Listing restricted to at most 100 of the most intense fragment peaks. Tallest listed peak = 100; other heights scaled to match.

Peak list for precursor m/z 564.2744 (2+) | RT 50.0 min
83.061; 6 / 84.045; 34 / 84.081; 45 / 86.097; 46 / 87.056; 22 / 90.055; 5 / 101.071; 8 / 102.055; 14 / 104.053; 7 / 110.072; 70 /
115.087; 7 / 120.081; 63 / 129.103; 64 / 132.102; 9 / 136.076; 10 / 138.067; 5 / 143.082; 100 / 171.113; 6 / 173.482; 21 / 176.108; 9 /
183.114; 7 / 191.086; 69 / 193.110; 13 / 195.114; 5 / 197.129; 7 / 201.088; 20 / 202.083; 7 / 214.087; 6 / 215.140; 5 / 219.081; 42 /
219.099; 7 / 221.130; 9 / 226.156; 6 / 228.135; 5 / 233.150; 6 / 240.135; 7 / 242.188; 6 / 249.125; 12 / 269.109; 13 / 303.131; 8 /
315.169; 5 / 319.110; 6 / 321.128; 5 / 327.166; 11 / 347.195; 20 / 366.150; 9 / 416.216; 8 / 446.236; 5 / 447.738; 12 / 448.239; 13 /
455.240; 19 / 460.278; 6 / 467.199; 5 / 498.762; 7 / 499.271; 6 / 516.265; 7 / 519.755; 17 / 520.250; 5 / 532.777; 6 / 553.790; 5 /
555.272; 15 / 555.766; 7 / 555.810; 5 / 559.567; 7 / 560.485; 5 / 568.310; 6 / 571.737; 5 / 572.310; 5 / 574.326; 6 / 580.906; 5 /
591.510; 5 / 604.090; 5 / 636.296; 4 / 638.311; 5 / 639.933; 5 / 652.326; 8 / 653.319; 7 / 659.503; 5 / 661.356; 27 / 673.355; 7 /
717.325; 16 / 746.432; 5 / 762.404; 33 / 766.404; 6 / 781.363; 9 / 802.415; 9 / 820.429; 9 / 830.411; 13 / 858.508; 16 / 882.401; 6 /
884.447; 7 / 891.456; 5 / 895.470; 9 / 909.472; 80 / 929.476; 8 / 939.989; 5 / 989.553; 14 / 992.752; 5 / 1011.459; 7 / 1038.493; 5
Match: SMFTSNLKEA
Est. probability: 99%
Modifications: none
Theoretical neutral mass: 1126.5329 Da
Mass error: +1.2 ppm
Intensity explained: 47%
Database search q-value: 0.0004
Protein match: Kelch repeat and BTB domain-containing protein 4 (KBTBD4, Q9NVX7)
Residues: 88-97
Order not fixed by the main ion series: S1-M2
Marked peaks: y1 = 90.055, y2 = 219.099, y3 = 347.195, y4 = 460.278, y5 = 574.326, y6 = 661.356, y7 = 762.404, y8 = 909.472, y8^2 = 455.240, b2 = 219.081, b3 = 366.150, b4 = 467.199, b7 = 781.363, b9 = 1038.493, b9^2 = 519.755, y2-H2O = 201.088, y8-H2O^2 = 446.236, a2 = 191.086, precursor-H2O^2 = 555.272, precursor-NH3^2 = 555.766, internal TSN = 303.131, internal SNL = 315.169, internal TSNL = 416.216, imm. E-H2O = 84.045, imm. K-NH3 = 84.081, imm. L/I = 86.097, imm. N = 87.056, imm. E = 102.055, imm. M = 104.053, imm. F = 120.081
Apparently also in the isolation window: HMIRDIQTL (2+), giving y1 = 132.102, y2 = 233.150, b2 = 269.109, b5 = 653.319, b6 = 766.404, y7 = 858.508, y8 = 989.553

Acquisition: Sampled organism(s): Homo sapiens. Experimental condition: run type: fraction series; strain: SK-N-MC expressing HLA-A*02:01; material: cells; health: Ewing sarcoma; treatment: interferon gamma; dose: 100 IU/mL; time: 24 h; extract: HLA class I peptides (bb7.2 immunoprecipitation); fraction: 8. Digestion: none; peptides measured without protease treatment. Instrument = Orbitrap Fusion; fragmentation = HCD.